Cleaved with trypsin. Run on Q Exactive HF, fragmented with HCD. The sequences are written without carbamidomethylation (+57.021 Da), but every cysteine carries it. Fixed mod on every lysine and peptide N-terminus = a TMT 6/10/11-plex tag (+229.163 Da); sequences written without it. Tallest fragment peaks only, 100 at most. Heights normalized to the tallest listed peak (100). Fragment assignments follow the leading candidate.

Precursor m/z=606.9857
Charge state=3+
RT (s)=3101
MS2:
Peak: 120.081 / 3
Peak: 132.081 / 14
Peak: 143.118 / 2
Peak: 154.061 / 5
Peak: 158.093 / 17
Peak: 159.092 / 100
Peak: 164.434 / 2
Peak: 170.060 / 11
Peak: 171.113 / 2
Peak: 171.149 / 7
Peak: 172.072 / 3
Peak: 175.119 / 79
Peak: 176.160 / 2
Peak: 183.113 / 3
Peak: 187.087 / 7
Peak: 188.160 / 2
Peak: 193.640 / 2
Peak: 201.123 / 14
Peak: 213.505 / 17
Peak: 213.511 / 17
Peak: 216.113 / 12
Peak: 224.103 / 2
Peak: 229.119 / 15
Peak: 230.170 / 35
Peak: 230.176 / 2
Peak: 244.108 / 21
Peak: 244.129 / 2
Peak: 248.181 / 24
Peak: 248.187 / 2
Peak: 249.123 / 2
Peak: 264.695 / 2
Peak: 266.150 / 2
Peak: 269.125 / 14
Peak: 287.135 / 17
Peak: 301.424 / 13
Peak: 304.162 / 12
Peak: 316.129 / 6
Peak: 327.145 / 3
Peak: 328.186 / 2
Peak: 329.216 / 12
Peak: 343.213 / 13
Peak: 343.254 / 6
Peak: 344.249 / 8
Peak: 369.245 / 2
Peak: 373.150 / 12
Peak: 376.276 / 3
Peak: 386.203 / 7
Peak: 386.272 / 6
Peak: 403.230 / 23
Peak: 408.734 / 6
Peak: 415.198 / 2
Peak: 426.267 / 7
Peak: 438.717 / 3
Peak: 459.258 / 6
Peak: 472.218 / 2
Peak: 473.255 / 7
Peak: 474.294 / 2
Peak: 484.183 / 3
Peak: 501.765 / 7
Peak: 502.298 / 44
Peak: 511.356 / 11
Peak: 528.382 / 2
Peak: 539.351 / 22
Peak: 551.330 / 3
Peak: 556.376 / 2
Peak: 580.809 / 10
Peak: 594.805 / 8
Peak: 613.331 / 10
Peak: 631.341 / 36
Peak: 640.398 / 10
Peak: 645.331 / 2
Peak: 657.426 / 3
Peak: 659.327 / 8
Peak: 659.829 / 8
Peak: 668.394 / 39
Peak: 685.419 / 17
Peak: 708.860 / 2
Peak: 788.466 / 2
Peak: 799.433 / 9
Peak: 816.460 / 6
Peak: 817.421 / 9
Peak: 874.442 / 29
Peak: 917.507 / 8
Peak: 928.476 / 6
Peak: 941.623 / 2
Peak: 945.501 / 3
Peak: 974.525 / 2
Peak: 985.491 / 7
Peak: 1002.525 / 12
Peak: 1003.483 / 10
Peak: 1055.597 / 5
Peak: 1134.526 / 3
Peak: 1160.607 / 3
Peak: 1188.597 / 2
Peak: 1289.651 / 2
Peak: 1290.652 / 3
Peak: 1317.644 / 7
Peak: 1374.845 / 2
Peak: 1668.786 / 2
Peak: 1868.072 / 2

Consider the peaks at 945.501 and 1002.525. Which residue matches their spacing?
A difference of 57.024 is observed; it matches glycine (G), residue mass 57.021.

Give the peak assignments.
175.119 [y1 +R], 304.162 [y2 +E], 403.230 [y3 +V], 502.298 [y4 +V], 631.341 [y5 +E], 817.421 [y6 +W], 874.442 [y7 +G], 1003.483 [y8 +E], 1134.526 [y9 +M], 386.272 [b1 +R], 193.640 [b1++], 556.376 [b3 +GL], 685.419 [b4 +E], 343.213 [b4++], 816.460 [b5 +M], 408.734 [b5++], 945.501 [b6 +E], 473.255 [b6++], 1002.525 [b7 +G], 501.765 [b7++], 1188.597 [b8 +W], 594.805 [b8++], 1317.644 [b9 +E], 659.327 [b9++], 708.860 [b10++ +V], 158.093 [y1-NH3], 287.135 [y2-NH3], 386.203 [y3-NH3], 613.331 [y5-H2O], 426.267 [b2-NH3], 539.351 [b3-NH3], 668.394 [b4-NH3], 799.433 [b5-NH3], 928.476 [b6-NH3], 985.491 [b7-NH3], 528.382 [a3], 657.426 [a4], 788.466 [a5], 917.507 [a6], 974.525 [a7], 1160.607 [a8], 1289.651 [a9], 143.118 [internal GL-CO], 171.113 [internal GL], 201.123 [internal EV-CO], 216.113 [internal GW-CO], 229.119 [internal EV], 244.108 [internal GW], 316.129 [internal WE], 328.186 [internal EVV], 373.150 [internal EGW], 415.198 [internal WEV], 472.218 [internal GWEV], 159.092 [immonium W], 230.170 [intact tag], 659.829 [b9++ isotope], 1290.652 [a9 isotope]

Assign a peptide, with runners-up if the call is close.
RGLEMEGWEVVER [very high]

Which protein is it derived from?
DnaJ homolog subfamily C member 11 (Dnajc11, Q5U458), residues 84 to 96.

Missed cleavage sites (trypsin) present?
The enzyme failed to cut after R1, giving a count of 1.

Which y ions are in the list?
y1, y2, y3, y4, y5, y6, y7, y8 and y9.

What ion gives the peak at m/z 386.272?
What appears at m/z 386.272 is b1, namely the first residue (R), charge 1+.